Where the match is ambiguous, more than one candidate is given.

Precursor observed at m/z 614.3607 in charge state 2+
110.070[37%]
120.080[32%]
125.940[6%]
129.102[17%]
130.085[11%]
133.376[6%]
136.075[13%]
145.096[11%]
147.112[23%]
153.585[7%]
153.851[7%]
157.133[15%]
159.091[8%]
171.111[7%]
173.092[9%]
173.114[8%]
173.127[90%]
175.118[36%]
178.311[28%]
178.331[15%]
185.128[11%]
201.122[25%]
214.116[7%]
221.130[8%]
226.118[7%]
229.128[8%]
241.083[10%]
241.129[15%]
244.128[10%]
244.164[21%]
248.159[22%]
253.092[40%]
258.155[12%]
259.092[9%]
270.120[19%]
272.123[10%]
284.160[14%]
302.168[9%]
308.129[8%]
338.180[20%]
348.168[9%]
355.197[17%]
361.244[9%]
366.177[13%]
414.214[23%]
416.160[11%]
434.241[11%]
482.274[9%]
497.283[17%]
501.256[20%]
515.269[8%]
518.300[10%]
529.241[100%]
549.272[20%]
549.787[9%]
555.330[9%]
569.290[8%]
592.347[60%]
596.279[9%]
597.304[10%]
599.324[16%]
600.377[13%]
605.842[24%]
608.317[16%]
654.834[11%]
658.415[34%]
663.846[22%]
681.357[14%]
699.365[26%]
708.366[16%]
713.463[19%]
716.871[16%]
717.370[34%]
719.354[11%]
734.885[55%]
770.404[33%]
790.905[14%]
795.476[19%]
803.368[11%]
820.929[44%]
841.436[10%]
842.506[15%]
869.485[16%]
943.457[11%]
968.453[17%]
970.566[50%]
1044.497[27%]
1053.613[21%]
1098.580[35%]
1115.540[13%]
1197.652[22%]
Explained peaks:
m/z 175.118: y1
m/z 600.377: y6
m/z 713.463: y7
m/z 842.506: y8
m/z 970.566: y9
m/z 258.155: b2
m/z 869.485: b8
m/z 1053.613: b10
m/z 229.128: y2-NH3
m/z 555.330: y10-NH3(2+)
m/z 241.129: b2-NH3
m/z 518.300: b10-H2O(2+)
m/z 605.842: prec-NH3(2+)
Best hit: TRQELLAGLAR
Match confidence: 90%
Modified residues: none
Error: -2.2 ppm
Intensity explained: 14%
Observed mass: 1226.707 Da
Order not shown by the fragments: T1-R2, L6-G8, L9-A10

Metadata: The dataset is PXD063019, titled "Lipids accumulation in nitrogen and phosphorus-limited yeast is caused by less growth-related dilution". Species listed for the study: Yarrowia lipolytica and Rhodotorula toruloides. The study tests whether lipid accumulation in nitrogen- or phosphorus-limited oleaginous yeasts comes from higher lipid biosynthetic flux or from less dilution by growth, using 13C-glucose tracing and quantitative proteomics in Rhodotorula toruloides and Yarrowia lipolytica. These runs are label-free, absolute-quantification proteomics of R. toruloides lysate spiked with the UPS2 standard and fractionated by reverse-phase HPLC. The sample: strain: IFO0880; material: cells; method: label-free data-dependent acquisition, Orbitrap Fusion Lumos. Enzyme: trypsin. The method of fragmentation was HCD.